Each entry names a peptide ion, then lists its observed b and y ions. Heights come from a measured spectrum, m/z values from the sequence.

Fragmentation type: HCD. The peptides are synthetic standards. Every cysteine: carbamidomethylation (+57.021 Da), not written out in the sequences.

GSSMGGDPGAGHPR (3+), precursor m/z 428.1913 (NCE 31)
145.0608 = 4 b2
175.1190 = 6 y1
205.1190 = 1 y3++
232.0928 = 3 b3
233.6297 = 2 y4++
269.1483 = 2 y5++
272.1717 = 16 y2
297.6590 = 3 y6++
346.1854 = 100 y7++
403.6988 = 4 y8++
409.2306 = 5 y3
432.2096 = 1 y9++
460.7203 = 14 y10++
466.2521 = 16 y4
526.2405 = 2 y11++
537.2892 = 11 y5
569.7565 = 1 y12++
594.3107 = 25 y6
691.3634 = 31 y7
920.4333 = 5 y10

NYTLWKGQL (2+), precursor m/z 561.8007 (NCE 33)
132.1019 = 34 y1
278.1135 = 68 b2
379.1612 = 23 b3
445.2769 = 97 y4
631.3562 = 100 y5
744.4403 = 43 y6
845.4880 = 65 y7

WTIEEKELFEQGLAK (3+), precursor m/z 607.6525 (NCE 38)
147.1128 = 75 y1
218.1499 = 92 y2
288.1343 = 31 b2
331.2340 = 23 y3
388.2554 = 83 y4
516.3140 = 49 y5
530.2609 = 10 b4
581.8270 = 20 y10++
645.3566 = 75 y6
710.8696 = 4 y12++
792.4250 = 100 y7
905.5091 = 67 y8
1034.5516 = 66 y9
1162.6466 = 19 y10
1291.6892 = 13 y11
1420.7318 = 11 y12